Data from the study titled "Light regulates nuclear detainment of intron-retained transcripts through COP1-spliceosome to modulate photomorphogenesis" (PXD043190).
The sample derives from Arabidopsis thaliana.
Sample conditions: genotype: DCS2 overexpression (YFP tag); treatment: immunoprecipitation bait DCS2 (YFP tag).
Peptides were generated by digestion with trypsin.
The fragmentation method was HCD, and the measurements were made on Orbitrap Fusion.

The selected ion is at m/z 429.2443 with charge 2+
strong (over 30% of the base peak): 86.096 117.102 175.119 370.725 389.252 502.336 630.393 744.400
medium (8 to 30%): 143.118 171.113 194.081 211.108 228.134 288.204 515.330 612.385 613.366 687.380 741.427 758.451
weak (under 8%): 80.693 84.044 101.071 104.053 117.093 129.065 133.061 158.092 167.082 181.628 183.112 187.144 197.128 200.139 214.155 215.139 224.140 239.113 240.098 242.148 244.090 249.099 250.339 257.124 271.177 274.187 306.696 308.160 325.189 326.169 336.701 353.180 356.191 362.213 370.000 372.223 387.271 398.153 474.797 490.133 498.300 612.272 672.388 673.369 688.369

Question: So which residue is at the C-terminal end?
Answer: Arginine, R.

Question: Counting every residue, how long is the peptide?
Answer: Length: 8 residues.

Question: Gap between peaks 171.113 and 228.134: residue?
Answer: A gap of 57.021 fits glycine (G), residue mass 57.021.

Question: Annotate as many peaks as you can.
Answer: 175.119 [y1+ +R]; 274.187 [y2+ +V]; 387.271 [y3+ +L]; 515.330 [y4+ +Q]; 687.380 [y6+ +GD]; 744.400 [y7+ +G]; 171.113 [b2+ +LG]; 228.134 [b3+ +G]; 158.092 [y1-NH3+]; 498.300 [y4-NH3+]; 143.118 [a2+]; 200.139 [a3+]; 84.044 [imm Q-NH3]; 86.096 [imm L/I]; 101.071 [imm Q]

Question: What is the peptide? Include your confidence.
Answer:
- LGGDQLVR - 0.99
Likely also present: VQQITIR, charge 2, m/z 429.26; its peaks: 288.204 [y2+]; 356.191 [b3+]; 389.252 [y3+]; 502.336 [y4+]; 630.393 [y5+]; 758.451 [y6+]